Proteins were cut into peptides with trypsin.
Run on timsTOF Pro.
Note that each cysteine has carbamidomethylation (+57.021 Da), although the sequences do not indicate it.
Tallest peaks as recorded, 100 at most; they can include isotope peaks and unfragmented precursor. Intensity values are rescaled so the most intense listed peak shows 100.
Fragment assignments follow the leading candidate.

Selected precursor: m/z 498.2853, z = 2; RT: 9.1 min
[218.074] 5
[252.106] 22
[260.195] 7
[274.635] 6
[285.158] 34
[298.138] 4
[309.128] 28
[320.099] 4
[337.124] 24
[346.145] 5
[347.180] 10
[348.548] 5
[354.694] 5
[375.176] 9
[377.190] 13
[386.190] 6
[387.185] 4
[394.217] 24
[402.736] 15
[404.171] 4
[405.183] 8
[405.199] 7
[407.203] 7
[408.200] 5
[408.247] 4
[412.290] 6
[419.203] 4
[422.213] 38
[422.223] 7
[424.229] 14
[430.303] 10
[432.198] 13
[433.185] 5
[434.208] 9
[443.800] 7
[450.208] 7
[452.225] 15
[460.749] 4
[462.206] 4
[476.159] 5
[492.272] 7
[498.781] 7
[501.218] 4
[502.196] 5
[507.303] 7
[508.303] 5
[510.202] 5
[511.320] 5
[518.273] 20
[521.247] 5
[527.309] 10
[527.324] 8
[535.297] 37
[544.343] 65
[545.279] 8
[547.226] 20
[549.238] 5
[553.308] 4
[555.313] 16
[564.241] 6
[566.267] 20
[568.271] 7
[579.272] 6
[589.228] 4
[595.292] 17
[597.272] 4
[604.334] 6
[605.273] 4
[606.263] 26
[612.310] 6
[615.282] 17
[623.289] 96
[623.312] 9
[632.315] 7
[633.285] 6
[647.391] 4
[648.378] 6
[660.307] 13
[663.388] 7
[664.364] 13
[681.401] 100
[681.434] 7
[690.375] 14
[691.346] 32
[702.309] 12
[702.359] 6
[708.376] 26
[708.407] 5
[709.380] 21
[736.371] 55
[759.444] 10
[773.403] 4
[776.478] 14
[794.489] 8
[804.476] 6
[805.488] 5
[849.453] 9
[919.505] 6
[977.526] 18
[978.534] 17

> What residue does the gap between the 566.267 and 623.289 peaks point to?
The two peaks differ by 57.022; this matches glycine (G), residue mass 57.021.

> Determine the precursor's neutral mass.
(m/z − 1.00728) × 2 = 994.556 Da.

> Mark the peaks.
260.20 = y_2+ | 430.30 = y_4+ | 544.34 = y_5+ | 681.40 = y_6+ | 794.49 = y_7+ | 452.23 = b_4+ | 566.27 = b_5+ | 623.29 = b_6+ | 736.37 = b_7+ | 849.45 = b_8+ | 412.29 = y_4-H2O+ | 527.32 = y_5-NH3+ | 664.36 = y_6-NH3+ | 298.14 = b_3-NH3+ | 434.21 = b_4-H2O+ | 549.24 = b_5-NH3+ | 274.64 = b_5-H2O++ | 605.27 = b_6-H2O+ | 606.26 = b_6-NH3+ | 424.23 = a_4+ | 595.29 = a_6+ | 708.38 = a_7+ | 309.13 = internal-HNG | 422.21 = internal-IHNG | 709.38 = a_7+ isotope

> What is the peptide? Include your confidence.
SNIHNGLLK (0.99)

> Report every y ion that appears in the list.
y2, y4, y5, y6 and y7.

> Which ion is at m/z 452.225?
The signal at m/z 452.225 is annotated b_4+: the first 4 residues (SNIH), charge 1+.

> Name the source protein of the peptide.
Fetuin B (fetub, A0A6P6J0I6, Carassius auratus), residues 456 to 464.

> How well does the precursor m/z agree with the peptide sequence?
m/z (calc) = 498.2853; error = +0.1 ppm.